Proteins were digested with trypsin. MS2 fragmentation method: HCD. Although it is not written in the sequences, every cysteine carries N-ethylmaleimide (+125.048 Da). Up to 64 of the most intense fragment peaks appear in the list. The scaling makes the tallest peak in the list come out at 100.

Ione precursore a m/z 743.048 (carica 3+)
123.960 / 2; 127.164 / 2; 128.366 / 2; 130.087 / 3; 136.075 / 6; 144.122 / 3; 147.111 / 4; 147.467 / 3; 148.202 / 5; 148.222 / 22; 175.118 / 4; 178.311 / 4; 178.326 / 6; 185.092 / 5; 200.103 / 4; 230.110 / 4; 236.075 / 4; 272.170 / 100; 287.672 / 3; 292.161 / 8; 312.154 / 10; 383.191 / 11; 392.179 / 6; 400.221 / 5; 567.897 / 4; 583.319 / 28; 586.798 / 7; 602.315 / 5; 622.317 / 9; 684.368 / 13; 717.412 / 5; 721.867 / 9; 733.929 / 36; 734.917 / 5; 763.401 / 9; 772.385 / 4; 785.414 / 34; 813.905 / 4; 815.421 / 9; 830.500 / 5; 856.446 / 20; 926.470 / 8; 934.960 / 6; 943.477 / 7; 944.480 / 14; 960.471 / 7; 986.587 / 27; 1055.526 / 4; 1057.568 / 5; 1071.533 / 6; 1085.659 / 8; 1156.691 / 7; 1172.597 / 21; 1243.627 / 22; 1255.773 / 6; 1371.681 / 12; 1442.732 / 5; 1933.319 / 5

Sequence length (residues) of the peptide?
20 amino acid residues.

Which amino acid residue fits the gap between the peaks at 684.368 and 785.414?
Observed difference: 101.046. Matching residue: threonine (T). Residue mass: 101.048.

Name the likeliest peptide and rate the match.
{"EDLGRPIYLDAQATTPVDPR": 0.99}

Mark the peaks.
272.170 is y2, 785.414 is y7, 583.319 is y5, 1243.627 is b11, 1172.597 is b10, 856.446 is y8, 944.480 is b8, 684.368 is y6, 1371.681 is b12, 312.154 is PVD internal, 763.401 is b7-18, 721.867 is b13(2+), 622.317 is b11(2+), 292.161 is y5(2+), 926.470 is b8-18, 586.798 is b10(2+), 392.179 is YLD internal, 136.075 is Y immonium, 1057.568 is b9, 602.315 is PIYLD internal, 1442.732 is b13, 813.905 is b15-18(2+), 772.385 is b14(2+), 175.118 is y1, 200.103 is AQ internal

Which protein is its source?
cysteine desulfurase (FGENESH: predicted gene_4.213, A0A0K3CHA4, Rhodotorula toruloides), residues 120 to 139.

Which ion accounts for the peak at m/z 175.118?
That peak, m/z 175.118, is y1: the last residue (R), charge 1+.

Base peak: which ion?
mz=272.170; ion=y2; description=the last 2 residues (PR), charge 1+

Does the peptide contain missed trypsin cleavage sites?
No missed sites.